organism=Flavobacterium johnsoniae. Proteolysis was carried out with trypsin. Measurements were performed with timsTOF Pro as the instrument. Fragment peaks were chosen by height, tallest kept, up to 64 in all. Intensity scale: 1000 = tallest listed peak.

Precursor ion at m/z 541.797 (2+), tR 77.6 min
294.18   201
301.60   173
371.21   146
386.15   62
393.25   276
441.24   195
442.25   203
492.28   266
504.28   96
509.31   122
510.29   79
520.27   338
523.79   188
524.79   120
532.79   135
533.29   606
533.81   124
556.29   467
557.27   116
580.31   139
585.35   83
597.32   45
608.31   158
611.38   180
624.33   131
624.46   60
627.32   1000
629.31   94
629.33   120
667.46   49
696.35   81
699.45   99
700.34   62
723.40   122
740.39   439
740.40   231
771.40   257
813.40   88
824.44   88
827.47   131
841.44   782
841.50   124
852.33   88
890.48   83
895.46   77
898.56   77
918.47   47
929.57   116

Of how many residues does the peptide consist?
It contains 9 residues.

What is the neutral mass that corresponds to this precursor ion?
The expression (m/z − 1.00728) × 2 evaluates to 1081.579 Da.

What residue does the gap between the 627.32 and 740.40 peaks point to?
The step is 113.08; leucine or isoleucine (L/I) has residue mass 113.08 and matches it.

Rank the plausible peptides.
QITLADFFK
ID confidence: near certain, 99%

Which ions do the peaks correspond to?
294.18: y2 | 441.24: y3 | 509.31: b5-H2O | 510.29: b5-NH3 | 532.79: precursor-H2O(2+) | 533.29: precursor-NH3(2+) | 624.33: b6-H2O | 627.32: y5 | 740.40: y6 | 771.40: b7-H2O | 841.44: y7 | 918.47: b8-H2O

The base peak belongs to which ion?
The ion observed at m/z 627.32 is y5. It represents the last 5 residues (ADFFK), charge 1+.

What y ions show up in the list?
y2, y3, y5, y6 and y7.

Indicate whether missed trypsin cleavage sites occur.
Missed cleavages: none.